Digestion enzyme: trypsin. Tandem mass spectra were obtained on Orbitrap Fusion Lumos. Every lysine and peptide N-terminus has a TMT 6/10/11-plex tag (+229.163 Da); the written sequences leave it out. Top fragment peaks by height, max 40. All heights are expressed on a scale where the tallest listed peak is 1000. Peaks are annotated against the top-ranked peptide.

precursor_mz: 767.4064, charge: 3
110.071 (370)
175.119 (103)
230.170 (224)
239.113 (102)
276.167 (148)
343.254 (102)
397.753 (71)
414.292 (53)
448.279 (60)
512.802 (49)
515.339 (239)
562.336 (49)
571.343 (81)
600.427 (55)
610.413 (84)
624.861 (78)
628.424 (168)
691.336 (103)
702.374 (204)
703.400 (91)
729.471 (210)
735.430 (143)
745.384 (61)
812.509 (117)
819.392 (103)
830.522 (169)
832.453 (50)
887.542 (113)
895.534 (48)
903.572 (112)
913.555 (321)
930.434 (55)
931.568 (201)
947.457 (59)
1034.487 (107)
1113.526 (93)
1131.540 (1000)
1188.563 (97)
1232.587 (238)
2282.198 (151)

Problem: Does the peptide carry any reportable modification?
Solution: No, none to report.

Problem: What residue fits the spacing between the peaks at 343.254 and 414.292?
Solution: Delta = 71.038; match: alanine (A) (residue mass 71.037).

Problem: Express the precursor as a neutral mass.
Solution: 2299.197 Da, where the mass equals 3 times (m/z − 1.00728).

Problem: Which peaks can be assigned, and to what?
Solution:
| m/z | ion |
|---|---|
| 175.12 | y1 +R |
| 276.17 | y2 +T |
| 691.34 | y6 |
| 819.39 | y7 +Q |
| 947.46 | y8 +Q |
| 1034.49 | y9 +S |
| 1131.54 | y10 +P |
| 1232.59 | y11 +T |
| 343.25 | b1 +I |
| 414.29 | b2 +A |
| 515.34 | b3 +T |
| 628.42 | b4 +I |
| 729.47 | b5 +T |
| 830.52 | b6 +T |
| 931.57 | b7 +T |
| 930.43 | y8-17 |
| 1113.53 | y10-18 |
| 610.41 | b4-18 |
| 812.51 | b6-18 |
| 913.56 | b7-18 |
| 624.86 | b10-18^2+ |
| 600.43 | a4 |
| 903.57 | a7 |
| 239.11 | internal TH |
| 110.07 | imm. H |
| 230.17 | cleaved tag |

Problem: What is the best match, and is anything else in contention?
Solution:
1) IATITTTHTPSQQGTQETR, probability 0.99